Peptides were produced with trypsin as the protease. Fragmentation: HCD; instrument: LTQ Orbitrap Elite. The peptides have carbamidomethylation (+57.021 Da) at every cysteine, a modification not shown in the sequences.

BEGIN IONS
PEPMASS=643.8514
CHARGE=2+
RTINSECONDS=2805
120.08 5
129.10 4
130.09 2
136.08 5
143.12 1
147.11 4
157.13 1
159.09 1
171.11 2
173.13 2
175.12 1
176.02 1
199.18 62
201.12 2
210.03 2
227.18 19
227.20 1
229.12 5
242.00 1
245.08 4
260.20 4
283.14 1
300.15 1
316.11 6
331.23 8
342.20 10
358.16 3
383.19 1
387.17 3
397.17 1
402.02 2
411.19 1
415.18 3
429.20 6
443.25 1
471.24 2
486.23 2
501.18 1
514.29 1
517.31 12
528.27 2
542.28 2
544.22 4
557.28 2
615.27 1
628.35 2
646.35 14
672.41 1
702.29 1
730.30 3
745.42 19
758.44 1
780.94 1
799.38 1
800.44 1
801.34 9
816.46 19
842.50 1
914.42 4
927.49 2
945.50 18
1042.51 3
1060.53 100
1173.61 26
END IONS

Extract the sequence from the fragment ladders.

A precursor at m/z 643.8514 with charge 2+ means a neutral mass of 1285.688 Da.

y series, C-terminal residue first, counted from water plus a proton (19.018):
y1 147.11: +128.09 = K
y2 260.20: +113.09 = L/I
y3 331.23: +71.03 = A
y4 517.31: +186.08 = W
y5 646.35: +129.04 = E
y6 745.42: +99.07 = V
y7 816.46: +71.04 = A
y8 945.50: +129.04 = E
y9 1060.53: +115.03 = D
y10 1173.61: +113.08 = L/I
Taking the last y ion from MH+ leaves 113.09 = L/I

b-ion ladder, read starting at the N-terminus, from a single proton (1.007):
b2 227.18: +226.17 = perhaps L/I + L/I
b3 342.20: +115.02 = D
b4 471.24: +129.04 = E
b5 542.28: +71.04 = A

The peptide in the match is ILDEAVEWALK, at 1285.692 Da by calculation. The mass differences alone cannot distinguish L from I.

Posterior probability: 99%
Fragment assignments:
y1-H2O	129.10
y1-NH3	130.09
int AV-CO	143.12
y1	147.11
imm W	159.09
int AV	171.11
a2	199.18
int LD-CO	201.12
b2	227.18
int LD	229.12
int DE	245.08
y2	260.20
int EAV	300.15
int DEA	316.11
y3	331.23
b3	342.20
int LDE	358.16
int EWA	387.17
int DEAV	415.18
int LDEA	429.20
a4	443.25
b4	471.24
int AVEW	486.23
a5	514.29
y4	517.31
b5	542.28
y5-H2O	628.35
y5	646.35
y6	745.42
y7	816.46
y8-H2O	927.49
y8	945.50
y9-H2O	1042.51
y9	1060.53
y10	1173.61